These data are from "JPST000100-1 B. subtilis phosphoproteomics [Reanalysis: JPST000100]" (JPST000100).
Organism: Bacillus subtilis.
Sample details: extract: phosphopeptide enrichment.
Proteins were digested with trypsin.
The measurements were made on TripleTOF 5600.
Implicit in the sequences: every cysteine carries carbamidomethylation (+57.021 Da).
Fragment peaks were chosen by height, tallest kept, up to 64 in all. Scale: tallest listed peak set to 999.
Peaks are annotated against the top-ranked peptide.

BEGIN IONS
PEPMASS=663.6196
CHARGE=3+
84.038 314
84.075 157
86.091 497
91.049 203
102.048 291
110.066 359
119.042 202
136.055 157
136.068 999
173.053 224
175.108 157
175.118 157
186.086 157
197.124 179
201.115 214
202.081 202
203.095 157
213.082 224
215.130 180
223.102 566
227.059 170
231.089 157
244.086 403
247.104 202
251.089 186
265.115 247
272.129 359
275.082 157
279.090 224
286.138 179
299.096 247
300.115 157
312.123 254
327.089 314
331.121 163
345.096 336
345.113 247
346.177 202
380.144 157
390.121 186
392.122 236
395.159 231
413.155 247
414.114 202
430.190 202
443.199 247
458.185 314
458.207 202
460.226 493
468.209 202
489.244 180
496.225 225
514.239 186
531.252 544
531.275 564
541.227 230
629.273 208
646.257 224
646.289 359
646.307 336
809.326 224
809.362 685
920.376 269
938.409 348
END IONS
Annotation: 173.053 b2; 175.118 y1; 202.081 a3; 286.138 internal-GDI; 327.089 b4-H2O; 346.177 y3; 380.144 internal-ESY; 430.190 a5; 443.199 y4-NH3; 458.185 b5; 460.226 y4; 514.239 y5-NH3; 629.273 y6-NH3; 646.289 y6; 809.362 y7; 920.376 y8-H2O; 938.409 y8
Proposed sequence: N(deam)GGDILTESYEYDANGNR 85%; or another sequence or form 15%
Modifications: deamidation on N1 | Theoretical neutral mass: 1987.8395 Da | Mass error: -1.3 ppm | Explained intensity: 27% | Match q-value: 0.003 | From protein: tRNA nuclease WapA (wapA, Q07833) | Location: 1887-1904